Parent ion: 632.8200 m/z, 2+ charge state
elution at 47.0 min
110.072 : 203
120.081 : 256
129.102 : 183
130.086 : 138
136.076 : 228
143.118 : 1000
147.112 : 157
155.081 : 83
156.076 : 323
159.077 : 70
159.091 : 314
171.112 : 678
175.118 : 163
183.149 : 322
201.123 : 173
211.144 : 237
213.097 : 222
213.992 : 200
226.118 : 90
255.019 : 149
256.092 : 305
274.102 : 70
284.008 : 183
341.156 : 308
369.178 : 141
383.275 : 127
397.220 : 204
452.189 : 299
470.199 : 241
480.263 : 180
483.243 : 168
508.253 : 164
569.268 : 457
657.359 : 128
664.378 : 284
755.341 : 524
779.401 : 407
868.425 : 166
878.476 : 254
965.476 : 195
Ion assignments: {"156.076": "y1", "213.097": "y2", "341.156": "y4", "470.199": "y5", "569.268": "y6", "755.341": "y7", "868.425": "y8", "965.476": "y9", "483.243": "y9^2", "171.112": "b2", "452.189": "y5-H2O", "143.118": "a2", "183.149": "int. PL-CO", "211.144": "int. PL", "397.220": "int. PLW", "110.072": "imm H", "159.091": "imm W"}
Leading candidate: AVEPLWVEGAGH
Conf.: 0.99
PTMs: none
Chemical formula: C58H85N15O17
Calculated mass: 1263.6248 Da
Share of listed intensity explained: 59%
Measured neutral mass: 1263.625 Da

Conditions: The sample originates from Homo sapiens. Frag. method: HCD.